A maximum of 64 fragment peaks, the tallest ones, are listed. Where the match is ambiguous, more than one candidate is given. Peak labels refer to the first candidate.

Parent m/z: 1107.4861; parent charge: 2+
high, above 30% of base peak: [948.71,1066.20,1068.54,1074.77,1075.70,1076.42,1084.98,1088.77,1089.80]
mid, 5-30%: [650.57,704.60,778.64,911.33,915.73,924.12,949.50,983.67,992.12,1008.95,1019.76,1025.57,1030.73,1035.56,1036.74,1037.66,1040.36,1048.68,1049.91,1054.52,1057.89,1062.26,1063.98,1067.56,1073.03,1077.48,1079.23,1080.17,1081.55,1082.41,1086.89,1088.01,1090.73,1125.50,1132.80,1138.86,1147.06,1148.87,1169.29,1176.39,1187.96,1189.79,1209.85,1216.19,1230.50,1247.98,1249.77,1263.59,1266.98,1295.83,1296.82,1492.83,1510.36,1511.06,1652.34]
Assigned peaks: y6 650.57 | y7 +Q 778.64 | y9 +GL 948.71 | y10 +A 1019.76 | y11 +E 1148.87 | y12 +M(ox) 1295.83 | b6 704.60 | y14-H2O 1492.83 | b9-H2O 1048.68 | b11-NH3 1249.77 | y12+i 1296.82
Possible sequences:
#1 ISQDM(ox)LSQM(ox)EAGLQSDGESR: 0.90
Modifications: oxidation on M5 and oxidation on M9; Precursor error: +0.0 ppm; Intensity explained: 14%; Cleavages seen: 7 of 19; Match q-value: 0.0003; From protein: Phosphotransferase (SELMODRAFT_269299, D8SWF6); Position in protein: 45-64; Neutral mass: 2212.958 Da

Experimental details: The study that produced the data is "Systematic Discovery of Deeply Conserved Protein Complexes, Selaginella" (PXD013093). The sample was sourced from Selaginella moellendorffii. Sample conditions: run type: fraction series; material: green tissue; extract: native protein extract, size exclusion chromatography; fraction: SEC fraction 04. Digestion: trypsin. Data were collected on Orbitrap Fusion Lumos. Expect fragment mass errors of up to 0.5 m/z.